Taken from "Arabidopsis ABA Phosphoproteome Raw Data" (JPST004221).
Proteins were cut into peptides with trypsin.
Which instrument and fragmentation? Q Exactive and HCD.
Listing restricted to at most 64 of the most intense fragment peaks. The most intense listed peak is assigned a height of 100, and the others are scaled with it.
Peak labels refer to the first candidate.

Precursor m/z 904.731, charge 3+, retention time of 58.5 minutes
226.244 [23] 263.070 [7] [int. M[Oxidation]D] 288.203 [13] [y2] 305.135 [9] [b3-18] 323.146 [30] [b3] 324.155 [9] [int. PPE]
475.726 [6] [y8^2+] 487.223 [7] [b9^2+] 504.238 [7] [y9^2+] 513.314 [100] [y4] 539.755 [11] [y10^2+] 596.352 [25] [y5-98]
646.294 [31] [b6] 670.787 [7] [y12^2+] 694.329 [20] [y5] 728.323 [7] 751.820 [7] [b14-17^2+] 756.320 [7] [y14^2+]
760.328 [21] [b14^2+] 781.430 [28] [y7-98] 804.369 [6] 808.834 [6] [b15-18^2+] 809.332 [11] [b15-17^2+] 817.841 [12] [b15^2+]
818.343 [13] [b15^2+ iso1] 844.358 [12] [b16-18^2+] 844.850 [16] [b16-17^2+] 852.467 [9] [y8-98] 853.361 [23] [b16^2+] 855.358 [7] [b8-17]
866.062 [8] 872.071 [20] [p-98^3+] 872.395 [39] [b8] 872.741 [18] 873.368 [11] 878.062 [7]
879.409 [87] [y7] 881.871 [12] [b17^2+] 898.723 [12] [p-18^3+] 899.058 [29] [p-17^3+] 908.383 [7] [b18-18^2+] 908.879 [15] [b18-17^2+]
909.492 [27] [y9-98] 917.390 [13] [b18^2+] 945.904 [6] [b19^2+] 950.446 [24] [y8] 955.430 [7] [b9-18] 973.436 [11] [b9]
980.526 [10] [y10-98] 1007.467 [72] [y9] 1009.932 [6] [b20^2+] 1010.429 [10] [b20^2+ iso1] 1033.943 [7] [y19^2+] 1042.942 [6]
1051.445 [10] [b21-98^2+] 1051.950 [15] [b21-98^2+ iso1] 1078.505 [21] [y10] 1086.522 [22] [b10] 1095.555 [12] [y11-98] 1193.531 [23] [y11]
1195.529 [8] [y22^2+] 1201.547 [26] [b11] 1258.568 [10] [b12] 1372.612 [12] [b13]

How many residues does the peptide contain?
It has 25 residues.

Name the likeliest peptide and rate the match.
NAHPPEPETLDGNM[Oxidation]DAGAGQT[Phospho]PQLR, 0.99

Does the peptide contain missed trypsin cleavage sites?
No.

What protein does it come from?
Probable protein S-acyltransferase 7 (PAT07, Q0WQK2), residues 108 to 132 (not unique: other genes encoding it, 1).